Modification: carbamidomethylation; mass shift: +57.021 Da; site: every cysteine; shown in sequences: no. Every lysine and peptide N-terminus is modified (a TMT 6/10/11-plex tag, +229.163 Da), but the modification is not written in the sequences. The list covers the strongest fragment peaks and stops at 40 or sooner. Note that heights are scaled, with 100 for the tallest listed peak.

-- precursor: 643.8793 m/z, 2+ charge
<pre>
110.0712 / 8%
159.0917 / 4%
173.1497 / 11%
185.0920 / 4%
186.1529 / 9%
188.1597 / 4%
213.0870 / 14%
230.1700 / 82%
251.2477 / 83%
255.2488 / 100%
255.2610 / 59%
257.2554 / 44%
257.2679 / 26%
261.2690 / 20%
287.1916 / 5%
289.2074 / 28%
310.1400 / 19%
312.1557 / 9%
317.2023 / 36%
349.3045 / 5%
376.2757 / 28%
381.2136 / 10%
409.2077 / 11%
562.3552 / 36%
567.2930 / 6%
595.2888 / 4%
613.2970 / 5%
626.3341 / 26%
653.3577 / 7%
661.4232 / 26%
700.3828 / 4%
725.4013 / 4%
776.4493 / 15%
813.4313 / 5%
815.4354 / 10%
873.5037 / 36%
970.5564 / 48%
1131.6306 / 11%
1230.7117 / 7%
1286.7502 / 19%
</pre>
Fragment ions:
376.2757	y1
562.3552	y2
661.4232	y3
776.4493	y4
873.5037	y5
970.5564	y6
317.2023	b1
626.3341	b4
725.4013	b5
289.2074	a1
1286.7502	prec
310.1400	int(PPD)
312.1557	int(PDV)
409.2077	int(PPDV)
595.2888	int(PPDVW)
159.0917	W immonium
230.1700	cleaved tag
Best hit: SPPDVWK - firm
PTMs: only the fixed ones | Monoisotopic mass: 1285.7436 Da | Cleavages seen: 6 of 6 | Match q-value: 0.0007 | Protein match: Fatty-acid amide hydrolase 1 (A0A3Q2CBK4) | Protein positions: 424-430 | Precursor neutral mass: 1285.744 Da | Order taken from the database: none

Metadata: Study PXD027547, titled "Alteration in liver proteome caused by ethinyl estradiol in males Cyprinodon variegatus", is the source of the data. The sample analysed here came from Cyprinodon variegatus. Sample details: run type: fraction series; material: liver; sex: male; TMT mix: 5 ethinyl estradiol 100 ng/L pools and 5 solvent control (DMSO) pools; time: 7 days exposure. Cleavage enzyme: trypsin. The peptides were measured on LTQ Orbitrap Elite.